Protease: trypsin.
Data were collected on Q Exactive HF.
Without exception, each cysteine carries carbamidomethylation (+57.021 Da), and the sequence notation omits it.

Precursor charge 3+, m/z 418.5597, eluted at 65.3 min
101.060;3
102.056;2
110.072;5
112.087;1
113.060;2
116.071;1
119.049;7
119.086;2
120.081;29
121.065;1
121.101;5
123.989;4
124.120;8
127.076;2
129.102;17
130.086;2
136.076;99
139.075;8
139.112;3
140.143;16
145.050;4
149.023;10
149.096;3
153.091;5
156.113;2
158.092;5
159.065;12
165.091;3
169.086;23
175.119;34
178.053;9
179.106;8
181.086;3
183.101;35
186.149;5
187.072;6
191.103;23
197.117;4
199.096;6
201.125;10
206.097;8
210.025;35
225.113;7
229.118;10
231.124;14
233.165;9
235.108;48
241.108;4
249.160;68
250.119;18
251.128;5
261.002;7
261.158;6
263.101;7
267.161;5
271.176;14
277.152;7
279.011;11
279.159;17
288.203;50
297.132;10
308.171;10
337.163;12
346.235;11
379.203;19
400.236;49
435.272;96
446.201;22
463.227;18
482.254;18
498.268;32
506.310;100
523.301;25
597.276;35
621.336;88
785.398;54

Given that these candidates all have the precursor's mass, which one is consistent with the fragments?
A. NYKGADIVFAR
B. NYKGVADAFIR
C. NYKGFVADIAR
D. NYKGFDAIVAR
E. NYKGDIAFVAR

B.

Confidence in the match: 0.99
Marked peaks: 112.087: immonium R-NH3; 120.081: immonium F; 136.076: immonium Y; 158.092: y1-NH3; 175.119: y1; 187.072: AD internal; 233.165: FI-CO internal; 250.119: a2; 261.158: FI internal; 271.176: y2-NH3; 288.203: y2; 435.272: y3; 446.201: b4-NH3; 463.227: b4; 506.310: y4; 621.336: y5